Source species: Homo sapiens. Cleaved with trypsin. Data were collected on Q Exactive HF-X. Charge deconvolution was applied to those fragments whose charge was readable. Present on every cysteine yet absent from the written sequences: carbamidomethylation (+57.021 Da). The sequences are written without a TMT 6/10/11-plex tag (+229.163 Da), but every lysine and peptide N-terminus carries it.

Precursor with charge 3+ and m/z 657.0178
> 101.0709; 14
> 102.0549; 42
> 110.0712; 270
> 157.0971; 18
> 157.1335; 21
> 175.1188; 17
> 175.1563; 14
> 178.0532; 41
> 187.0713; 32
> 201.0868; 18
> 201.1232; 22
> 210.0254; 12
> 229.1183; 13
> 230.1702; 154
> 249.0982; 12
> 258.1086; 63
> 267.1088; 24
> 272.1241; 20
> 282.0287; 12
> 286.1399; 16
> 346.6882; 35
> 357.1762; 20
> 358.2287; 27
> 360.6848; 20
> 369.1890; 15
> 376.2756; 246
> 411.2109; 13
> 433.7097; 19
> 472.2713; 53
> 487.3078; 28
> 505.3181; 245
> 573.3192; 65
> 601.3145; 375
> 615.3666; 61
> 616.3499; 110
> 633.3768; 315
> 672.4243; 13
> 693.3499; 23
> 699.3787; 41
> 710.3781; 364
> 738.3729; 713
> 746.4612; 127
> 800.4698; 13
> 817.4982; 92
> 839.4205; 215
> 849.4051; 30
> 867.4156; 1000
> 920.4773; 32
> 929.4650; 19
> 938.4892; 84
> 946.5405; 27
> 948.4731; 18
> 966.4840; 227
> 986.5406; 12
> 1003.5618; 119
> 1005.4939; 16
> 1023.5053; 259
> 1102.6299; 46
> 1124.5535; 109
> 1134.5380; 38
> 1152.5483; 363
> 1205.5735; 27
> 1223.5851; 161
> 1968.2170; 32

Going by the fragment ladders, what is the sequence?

The precursor appears at m/z 657.0178 with charge 3+; its neutral mass is 1968.032 Da.

In the y series, reading runs from the C-terminus and begins at water plus a proton (19.018):
y1 376.2756: +357.2578 = K(+229.16)
y2 505.3181: +129.0425 = E
y3 633.3768: +128.0587 = Q
y4 746.4612: +113.0844 = L/I
y5 817.4982: +71.0370 = A
y6 946.5405: +129.0423 = E
y7 1003.5618: +57.0213 = G
y8 1102.6299: +99.0681 = V
Delta (MH+ - last y): 866.41 = a gap of unknown composition

b ions: N-terminus first, starting mass one proton (1.007):
b1 358.2287: +357.2214 = Q with the terminal +229.16
b2 472.2713: +114.0426 = N
b3 601.3145: +129.0432 = E
b4 738.3729: +137.0584 = H
b5 867.4156: +129.0427 = E
b6 966.4840: +99.0684 = V
b7 1023.5053: +57.0213 = G
b8 1152.5483: +129.0430 = E
b9 1223.5851: +71.0368 = A

It matches QNEHEVGEAIQEK, which is 1968.032 Da by calculation. Caveat: nothing in these steps tells L from I.

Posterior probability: 0.99
Peak labels:
ion	m/z
imm(Q)	101.0709
imm(E)	102.0549
imm(H)	110.0712
internal VG	157.0971
internal GE	187.0713
internal EA	201.0868
internal EV-CO	201.1232
internal EV	229.1183
intact tag	230.1702
internal EH-H2O	249.0982
internal QE	258.1086
internal EH	267.1088
internal EVG	286.1399
internal VGEA	357.1762
b1	358.2287
b4-H2O^2	360.6848
y1	376.2756
b2	472.2713
y2-H2O	487.3078
y2	505.3181
a3	573.3192
b3	601.3145
y3-H2O	615.3666
y3	633.3768
a4	710.3781
b4	738.3729
y4	746.4612
y5-NH3	800.4698
y5	817.4982
a5	839.4205
b5-H2O	849.4051
b5	867.4156
a6	938.4892
y6	946.5405
b6-H2O	948.4731
b6	966.4840
y7-NH3	986.5406
y7	1003.5618
b7-H2O	1005.4939
b7	1023.5053
y8	1102.6299
a8	1124.5535
b8-H2O	1134.5380
b8	1152.5483
b9-H2O	1205.5735
b9	1223.5851